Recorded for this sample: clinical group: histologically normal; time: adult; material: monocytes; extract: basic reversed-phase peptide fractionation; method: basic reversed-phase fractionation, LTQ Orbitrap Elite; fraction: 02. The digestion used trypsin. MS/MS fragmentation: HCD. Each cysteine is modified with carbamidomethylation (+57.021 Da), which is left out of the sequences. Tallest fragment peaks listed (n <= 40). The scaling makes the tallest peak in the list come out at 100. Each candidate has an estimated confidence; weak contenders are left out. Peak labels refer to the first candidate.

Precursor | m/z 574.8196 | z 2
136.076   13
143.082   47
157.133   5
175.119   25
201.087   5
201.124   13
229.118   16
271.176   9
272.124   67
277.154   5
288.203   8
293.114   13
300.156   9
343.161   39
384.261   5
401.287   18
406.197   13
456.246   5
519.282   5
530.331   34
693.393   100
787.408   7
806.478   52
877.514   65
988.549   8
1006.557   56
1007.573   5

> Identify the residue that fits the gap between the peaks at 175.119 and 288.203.
Gap of 113.084 observed, consistent with residue mass 113.084 for leucine or isoleucine (L/I).

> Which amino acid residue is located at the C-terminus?
Arginine, R.

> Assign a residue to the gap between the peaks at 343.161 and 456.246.
gap=113.085; residue=leucine or isoleucine (L/I); residue mass=113.084

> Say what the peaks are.
y1+ +R: 175.119
y2+ +L: 288.203
y3+ +L: 401.287
y4+ +E: 530.331
y5+ +Y: 693.393
y6+ +L: 806.478
y7+ +A: 877.514
y8+ +E: 1006.557
b1+ +(carb)-V: 143.082
b2+ +E: 272.124
b3+ +A: 343.161
b4+ +L: 456.246
y2-NH3+: 271.176
y3-NH3+: 384.261
y8-H2O+: 988.549
internal EA: 201.087
internal LY: 277.154
internal YE: 293.114
internal LYE: 406.197
internal LYEL: 519.282
Y immonium: 136.076

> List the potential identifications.
(carb)-VEALYELLR
Probability: 99%

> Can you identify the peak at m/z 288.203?
The peak at m/z 288.203 is y2+: the last 2 residues (LR), charge 1+.

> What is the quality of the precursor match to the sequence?
By calculation the m/z is 574.8191, which means an error of +0.8 ppm.

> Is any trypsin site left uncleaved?
No, none.